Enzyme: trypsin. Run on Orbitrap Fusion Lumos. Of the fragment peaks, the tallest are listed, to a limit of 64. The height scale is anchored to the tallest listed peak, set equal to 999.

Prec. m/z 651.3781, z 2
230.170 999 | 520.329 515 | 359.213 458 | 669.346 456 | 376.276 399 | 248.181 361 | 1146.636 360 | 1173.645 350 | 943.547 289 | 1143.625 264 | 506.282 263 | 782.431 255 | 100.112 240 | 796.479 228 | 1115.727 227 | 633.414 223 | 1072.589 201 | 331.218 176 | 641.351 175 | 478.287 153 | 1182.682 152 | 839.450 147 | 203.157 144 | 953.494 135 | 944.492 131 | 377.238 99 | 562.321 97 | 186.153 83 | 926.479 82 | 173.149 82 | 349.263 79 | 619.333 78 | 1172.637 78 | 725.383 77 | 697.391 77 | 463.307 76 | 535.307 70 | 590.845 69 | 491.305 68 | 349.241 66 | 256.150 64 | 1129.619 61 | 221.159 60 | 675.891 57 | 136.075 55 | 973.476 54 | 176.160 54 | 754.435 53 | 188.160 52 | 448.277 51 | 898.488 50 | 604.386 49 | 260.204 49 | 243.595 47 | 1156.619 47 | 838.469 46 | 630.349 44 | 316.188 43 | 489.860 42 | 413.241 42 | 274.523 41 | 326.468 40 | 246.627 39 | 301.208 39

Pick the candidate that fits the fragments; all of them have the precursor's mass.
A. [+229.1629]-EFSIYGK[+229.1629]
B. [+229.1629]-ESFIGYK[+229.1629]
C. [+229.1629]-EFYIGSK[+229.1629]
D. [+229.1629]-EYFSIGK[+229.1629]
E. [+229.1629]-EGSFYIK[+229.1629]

Result: C, [+229.1629]-EFYIGSK[+229.1629]. Matching the b and y ions to the spectrum gives 6 for A, 4 for B, 12 for C, 6 for D and 4 for E.

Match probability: 0.99
Fragment matches: 376.276 y1, 463.307 y2, 520.329 y3, 633.414 y4, 796.479 y5, 943.547 y6, 359.213 b1, 506.282 b2, 669.346 b3, 782.431 b4, 839.450 b5, 926.479 b6, 331.218 a1, 478.287 a2, 641.351 a3, 754.435 a4, 898.488 a6, 136.075 imm(Y), 230.170 cleaved tag